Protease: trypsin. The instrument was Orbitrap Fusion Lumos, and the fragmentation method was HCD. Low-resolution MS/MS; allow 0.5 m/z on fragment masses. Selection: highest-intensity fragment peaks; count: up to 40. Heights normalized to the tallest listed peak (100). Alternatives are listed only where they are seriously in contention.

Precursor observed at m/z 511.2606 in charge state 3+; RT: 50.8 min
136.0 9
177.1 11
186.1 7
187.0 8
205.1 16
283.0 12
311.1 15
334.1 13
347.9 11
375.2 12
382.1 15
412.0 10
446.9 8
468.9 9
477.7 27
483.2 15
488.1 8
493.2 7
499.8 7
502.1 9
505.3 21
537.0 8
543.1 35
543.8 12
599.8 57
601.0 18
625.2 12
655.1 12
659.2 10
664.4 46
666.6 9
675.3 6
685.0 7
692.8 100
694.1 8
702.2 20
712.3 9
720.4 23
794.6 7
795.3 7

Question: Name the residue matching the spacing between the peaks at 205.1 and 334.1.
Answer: The spacing comes out at 129.0. That corresponds to glutamate (E), residue mass 129.0.

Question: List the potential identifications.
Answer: FGELMNQSHISLR, probability 99%

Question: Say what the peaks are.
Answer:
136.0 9 unknown
177.1 11 a2
186.1 7 unknown
187.0 8 b2-H2O
205.1 16 b2
283.0 12 unknown
311.1 15 unknown
334.1 13 b3
347.9 11 unknown
375.2 12 y3
382.1 15 unknown
412.0 10 unknown
446.9 8 unknown
468.9 9 y8-H2O 2+
477.7 27 y8 2+
483.2 15 unknown
488.1 8 y4
493.2 7 unknown
499.8 7 unknown
502.1 9 unknown
505.3 21 precursor-H2O 3+
537.0 8 unknown
543.1 35 y9 2+
543.8 12 unknown
599.8 57 y10 2+
601.0 18 unknown
625.2 12 y5
655.1 12 unknown
659.2 10 unknown
664.4 46 y11 2+
666.6 9 unknown
675.3 6 b6-NH3
685.0 7 unknown
692.8 100 y12 2+
694.1 8 unknown
702.2 20 unknown
712.3 9 y6
720.4 23 unknown
794.6 7 unknown
795.3 7 unknown

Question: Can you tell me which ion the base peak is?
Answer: The ion at m/z 692.8 is y12 2+, corresponding to the last 12 residues (GELMNQSHISLR), charge 2+.

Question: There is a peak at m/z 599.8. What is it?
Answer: Peak at m/z 599.8, assigned y10 2+: the last 10 residues (LMNQSHISLR), charge 2+.

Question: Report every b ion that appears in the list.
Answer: b2 and b3.